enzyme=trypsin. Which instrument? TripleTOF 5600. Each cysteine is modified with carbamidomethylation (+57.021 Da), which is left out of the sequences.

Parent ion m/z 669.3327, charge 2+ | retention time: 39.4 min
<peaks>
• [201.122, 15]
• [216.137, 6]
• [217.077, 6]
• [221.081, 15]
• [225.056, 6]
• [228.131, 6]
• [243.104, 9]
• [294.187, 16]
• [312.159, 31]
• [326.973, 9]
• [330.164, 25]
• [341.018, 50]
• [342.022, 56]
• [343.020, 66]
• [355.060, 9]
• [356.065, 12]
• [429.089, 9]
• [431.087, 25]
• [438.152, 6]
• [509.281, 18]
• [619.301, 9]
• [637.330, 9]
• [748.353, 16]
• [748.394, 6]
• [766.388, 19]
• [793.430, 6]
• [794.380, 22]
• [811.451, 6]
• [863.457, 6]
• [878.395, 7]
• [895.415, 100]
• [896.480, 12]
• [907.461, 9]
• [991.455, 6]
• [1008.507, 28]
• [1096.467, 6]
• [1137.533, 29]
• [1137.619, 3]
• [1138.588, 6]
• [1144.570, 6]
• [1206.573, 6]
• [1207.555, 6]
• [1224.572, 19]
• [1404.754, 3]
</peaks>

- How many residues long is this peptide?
  Length: 11 residues.

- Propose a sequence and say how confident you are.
  LSEIEEQNTFK [very strong]

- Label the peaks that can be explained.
  b2 201.122; b3-H2O 312.159; b3 330.164; y4 509.281; y5 637.330; y6-H2O 748.353; y7-NH3 878.395; y7 895.415; y8-NH3 991.455; y8 1008.507; y9 1137.533; y10-H2O 1206.573; y10-NH3 1207.555; y10 1224.572

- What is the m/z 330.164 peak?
  For m/z 330.164, the assignment is b3: the first 3 residues (LSE), charge 1+.